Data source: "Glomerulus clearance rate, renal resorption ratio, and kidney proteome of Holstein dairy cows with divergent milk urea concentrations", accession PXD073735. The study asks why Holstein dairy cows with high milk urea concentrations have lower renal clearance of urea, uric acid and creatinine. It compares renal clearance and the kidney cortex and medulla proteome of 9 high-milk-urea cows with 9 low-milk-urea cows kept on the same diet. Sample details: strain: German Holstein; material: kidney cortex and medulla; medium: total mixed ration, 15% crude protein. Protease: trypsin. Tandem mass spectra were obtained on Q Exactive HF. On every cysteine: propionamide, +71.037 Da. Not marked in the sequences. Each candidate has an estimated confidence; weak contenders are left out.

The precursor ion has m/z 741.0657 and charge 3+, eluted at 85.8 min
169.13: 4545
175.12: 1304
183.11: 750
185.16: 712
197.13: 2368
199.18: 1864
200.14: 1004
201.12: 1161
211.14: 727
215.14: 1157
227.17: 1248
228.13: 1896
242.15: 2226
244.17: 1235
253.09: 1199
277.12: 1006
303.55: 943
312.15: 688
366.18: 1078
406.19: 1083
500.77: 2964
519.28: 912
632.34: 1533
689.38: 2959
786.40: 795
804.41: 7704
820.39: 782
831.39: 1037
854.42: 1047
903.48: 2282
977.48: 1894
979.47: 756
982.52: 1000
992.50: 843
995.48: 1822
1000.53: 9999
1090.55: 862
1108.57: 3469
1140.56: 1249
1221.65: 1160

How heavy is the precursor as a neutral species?
The m/z less the proton mass (1.00728), all multiplied by 3, is 2220.175 Da.

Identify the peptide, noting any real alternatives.
AKFDGIFESLLPVN[Deamidated]GLLSGDK [0.99]

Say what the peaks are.
- 406.19: y4
- 519.28: y5 +L
- 689.38: y7 +GL
- 804.41: y8 +N[Deamidated]
- 903.48: y9 +V
- 1000.53: y10 +P
- 500.77: y10^2
- 200.14: b2 +AK
- 632.34: b6
- 995.48: b9 +FES
- 1108.57: b10 +L
- 1221.65: b11 +L
- 786.40: y8-18
- 982.52: y10-18
- 183.11: b2-17
- 977.48: b9-18
- 1090.55: b10-18
- 169.13: internal PV-28
- 197.13: internal PV
- 199.18: internal LL-28
- 201.12: internal SL
- 211.14: internal LP
- 227.17: internal LL
- 277.12: internal FE
- 312.15: internal PVN[Deamidated]

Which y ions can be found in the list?
y4, y5, y7, y8, y9 and y10.

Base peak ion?
The identity of the m/z 1000.53 peak is y10: the last 10 residues (PVNGLLSGDK), charge 1+.